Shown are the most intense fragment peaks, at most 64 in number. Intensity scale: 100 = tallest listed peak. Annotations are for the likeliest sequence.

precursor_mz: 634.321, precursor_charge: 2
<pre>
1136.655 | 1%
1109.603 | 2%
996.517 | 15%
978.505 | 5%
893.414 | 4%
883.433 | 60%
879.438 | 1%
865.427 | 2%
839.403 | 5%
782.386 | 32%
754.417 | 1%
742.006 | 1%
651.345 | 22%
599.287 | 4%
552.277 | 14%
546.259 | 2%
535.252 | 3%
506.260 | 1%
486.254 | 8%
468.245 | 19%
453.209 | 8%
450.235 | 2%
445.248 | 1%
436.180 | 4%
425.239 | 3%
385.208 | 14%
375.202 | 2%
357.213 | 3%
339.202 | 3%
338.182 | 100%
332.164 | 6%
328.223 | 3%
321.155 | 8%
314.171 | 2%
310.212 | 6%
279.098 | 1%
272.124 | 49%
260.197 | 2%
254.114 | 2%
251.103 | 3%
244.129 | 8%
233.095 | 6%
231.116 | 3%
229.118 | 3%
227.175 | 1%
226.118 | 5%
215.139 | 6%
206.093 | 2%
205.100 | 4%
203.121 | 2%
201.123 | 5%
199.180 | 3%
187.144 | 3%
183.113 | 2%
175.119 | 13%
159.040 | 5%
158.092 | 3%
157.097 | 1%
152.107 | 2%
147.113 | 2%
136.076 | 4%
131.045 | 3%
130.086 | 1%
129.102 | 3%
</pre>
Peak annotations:
y1+ +R	175.119
y2+ +Y	338.182
y3+ +D	453.209
y4+ +V	552.277
y5+ +V	651.345
y6+ +M	782.386
y7+ +T	883.433
y8+ +L	996.517
y9+ +L	1109.603
b1+ +[Carbamyl]-D	159.040
b2+ +L	272.124
b3+ +L	385.208
b4+ +T	486.254
y1-NH3+	158.092
y2-NH3+	321.155
y3-NH3+	436.180
y4-NH3+	535.252
y7-H2O+	865.427
y8-H2O+	978.505
b2-H2O+	254.114
b4-H2O+	468.245
b5-H2O+	599.287
a1+	131.045
a2+	244.129
a3+	357.213
internal LT-CO	187.144
internal LL-CO	199.180
internal MV-CO	203.121
internal TM-CO	205.100
internal LT	215.139
internal LL	227.175
internal MV	231.116
internal TM	233.095
internal DY-CO	251.103
internal DY	279.098
internal LLT-H2O	310.212
internal VVD	314.171
internal LLT	328.223
internal TMV	332.164
internal LTMV	445.248
imm Y	136.076
Shortlist:
  [Carbamyl]-DLLTMVVDYR (0.99)
Elemental formula: C55H90N14O18S; Backbone bonds with an ion: 9 of 9; Protein match: Astrocytic phosphoprotein PEA-15 (PEA15, Q15121); Observed mass: 1266.627 Da; Order taken from the database: none

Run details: In terms of species, the sample is from Homo sapiens. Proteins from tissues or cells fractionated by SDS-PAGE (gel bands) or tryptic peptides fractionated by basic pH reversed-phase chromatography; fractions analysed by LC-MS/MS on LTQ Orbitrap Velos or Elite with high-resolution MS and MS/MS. Recorded for this sample: clinical group: histologically normal; time: adult; material: CD4+ T cells; extract: basic reversed-phase peptide fractionation; method: basic reversed-phase fractionation, LTQ Orbitrap Elite; fraction: 17. Peptides were fragmented with HCD.